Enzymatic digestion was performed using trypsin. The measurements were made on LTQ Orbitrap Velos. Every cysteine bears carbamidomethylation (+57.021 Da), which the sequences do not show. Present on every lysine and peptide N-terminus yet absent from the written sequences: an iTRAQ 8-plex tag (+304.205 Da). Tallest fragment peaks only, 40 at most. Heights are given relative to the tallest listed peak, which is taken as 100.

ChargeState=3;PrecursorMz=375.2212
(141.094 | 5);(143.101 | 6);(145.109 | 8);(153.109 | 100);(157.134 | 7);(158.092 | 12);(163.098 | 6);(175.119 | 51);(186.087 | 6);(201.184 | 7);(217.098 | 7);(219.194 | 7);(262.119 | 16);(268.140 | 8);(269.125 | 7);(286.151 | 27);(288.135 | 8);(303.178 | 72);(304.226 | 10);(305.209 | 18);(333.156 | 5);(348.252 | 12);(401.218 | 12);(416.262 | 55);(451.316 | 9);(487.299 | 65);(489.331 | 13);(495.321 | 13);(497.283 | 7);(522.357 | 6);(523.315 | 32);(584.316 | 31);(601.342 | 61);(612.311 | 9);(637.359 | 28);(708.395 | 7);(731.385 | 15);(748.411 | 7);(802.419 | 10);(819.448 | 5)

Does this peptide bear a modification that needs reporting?
No, nothing to report.

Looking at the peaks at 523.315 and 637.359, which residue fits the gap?
A gap of 114.044 fits asparagine (N), residue mass 114.043.

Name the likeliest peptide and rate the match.
AFNAIQR (confidence 99%)

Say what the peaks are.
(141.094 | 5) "unassigned";(143.101 | 6) "unassigned";(145.109 | 8) "unassigned";(153.109 | 100) "unassigned";(157.134 | 7) "unassigned";(158.092 | 12) "y1-NH3";(163.098 | 6) "unassigned";(175.119 | 51) "y1";(186.087 | 6) "NA internal";(201.184 | 7) "unassigned";(217.098 | 7) "unassigned";(219.194 | 7) "unassigned";(262.119 | 16) "FN internal";(268.140 | 8) "unassigned";(269.125 | 7) "unassigned";(286.151 | 27) "y2-NH3";(288.135 | 8) "unassigned";(303.178 | 72) "y2";(304.226 | 10) "unassigned";(305.209 | 18) "unassigned";(333.156 | 5) "FNA internal";(348.252 | 12) "a1";(401.218 | 12) "unassigned";(416.262 | 55) "y3";(451.316 | 9) "unassigned";(487.299 | 65) "y4";(489.331 | 13) "unassigned";(495.321 | 13) "a2";(497.283 | 7) "unassigned";(522.357 | 6) "unassigned";(523.315 | 32) "b2";(584.316 | 31) "y5-NH3";(601.342 | 61) "y5";(612.311 | 9) "unassigned";(637.359 | 28) "b3";(708.395 | 7) "b4";(731.385 | 15) "y6-NH3";(748.411 | 7) "y6";(802.419 | 10) "unassigned";(819.448 | 5) "unassigned"

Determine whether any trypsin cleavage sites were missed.
No.